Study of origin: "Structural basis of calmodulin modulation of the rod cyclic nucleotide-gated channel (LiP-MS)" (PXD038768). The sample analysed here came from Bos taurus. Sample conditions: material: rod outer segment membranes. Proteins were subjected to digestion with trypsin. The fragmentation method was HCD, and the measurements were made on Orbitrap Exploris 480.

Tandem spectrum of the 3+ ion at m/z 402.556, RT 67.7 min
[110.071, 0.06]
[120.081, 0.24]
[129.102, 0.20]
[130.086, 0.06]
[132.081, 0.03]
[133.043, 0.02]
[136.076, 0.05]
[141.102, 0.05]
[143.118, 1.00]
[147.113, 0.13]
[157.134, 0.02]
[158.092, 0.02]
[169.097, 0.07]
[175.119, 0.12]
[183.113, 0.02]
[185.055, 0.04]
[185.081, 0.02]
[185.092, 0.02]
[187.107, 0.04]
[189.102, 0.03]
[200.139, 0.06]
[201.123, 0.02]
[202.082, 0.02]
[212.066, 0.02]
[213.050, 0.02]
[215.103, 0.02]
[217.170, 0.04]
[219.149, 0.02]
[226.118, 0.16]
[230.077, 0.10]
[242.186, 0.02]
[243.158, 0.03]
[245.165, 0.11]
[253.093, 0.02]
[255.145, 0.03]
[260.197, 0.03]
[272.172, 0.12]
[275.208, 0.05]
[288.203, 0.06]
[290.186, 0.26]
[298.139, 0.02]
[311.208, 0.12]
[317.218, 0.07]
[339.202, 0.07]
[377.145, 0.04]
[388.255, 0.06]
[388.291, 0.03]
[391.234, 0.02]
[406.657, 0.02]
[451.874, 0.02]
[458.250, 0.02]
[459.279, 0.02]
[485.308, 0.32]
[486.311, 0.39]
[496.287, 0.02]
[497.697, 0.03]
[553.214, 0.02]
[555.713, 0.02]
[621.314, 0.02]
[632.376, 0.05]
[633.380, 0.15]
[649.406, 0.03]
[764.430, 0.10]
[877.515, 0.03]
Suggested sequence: VDNIDNFLKK
Confidence: almost certain, 98%
Runners-up: n/a
Calculated monoisotopic mass: 1204.6452 Da; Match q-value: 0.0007; Protein match: Sodium/potassium-transporting ATPase subunit beta (ATP1B1, G3MWR4); Location: 102-111
Interpreted peaks:
[110.071, 0.06] (n/a)
[120.081, 0.24] (Imm-F)
[129.102, 0.20] (y1-H2O)
[130.086, 0.06] (y1-NH3)
[132.081, 0.03] (n/a)
[133.043, 0.02] (n/a)
[136.076, 0.05] (n/a)
[141.102, 0.05] (n/a)
[143.118, 1.00] (n/a)
[147.113, 0.13] (y1)
[157.134, 0.02] (n/a)
[158.092, 0.02] (n/a)
[169.097, 0.07] (n/a)
[175.119, 0.12] (n/a)
[183.113, 0.02] (n/a)
[185.055, 0.04] (n/a)
[185.081, 0.02] (n/a)
[185.092, 0.02] (n/a)
[187.107, 0.04] (a2)
[189.102, 0.03] (n/a)
[200.139, 0.06] (n/a)
[201.123, 0.02] (n/a)
[202.082, 0.02] (n/a)
[212.066, 0.02] (n/a)
[213.050, 0.02] (n/a)
[215.103, 0.02] (b2)
[217.170, 0.04] (n/a)
[219.149, 0.02] (n/a)
[226.118, 0.16] (n/a)
[230.077, 0.10] (n/a)
[242.186, 0.02] (n/a)
[243.158, 0.03] (n/a)
[245.165, 0.11] (n/a)
[253.093, 0.02] (n/a)
[255.145, 0.03] (n/a)
[260.197, 0.03] (n/a)
[272.172, 0.12] (n/a)
[275.208, 0.05] (y2)
[288.203, 0.06] (n/a)
[290.186, 0.26] (n/a)
[298.139, 0.02] (n/a)
[311.208, 0.12] (n/a)
[317.218, 0.07] (n/a)
[339.202, 0.07] (n/a)
[377.145, 0.04] (n/a)
[388.255, 0.06] (n/a)
[388.291, 0.03] (y3)
[391.234, 0.02] (n/a)
[406.657, 0.02] (n/a)
[451.874, 0.02] (n/a)
[458.250, 0.02] (n/a)
[459.279, 0.02] (n/a)
[485.308, 0.32] (n/a)
[486.311, 0.39] (n/a)
[496.287, 0.02] (y8++)
[497.697, 0.03] (n/a)
[553.214, 0.02] (n/a)
[555.713, 0.02] (n/a)
[621.314, 0.02] (n/a)
[632.376, 0.05] (y5-NH3)
[633.380, 0.15] (n/a)
[649.406, 0.03] (y5)
[764.430, 0.10] (y6)
[877.515, 0.03] (y7)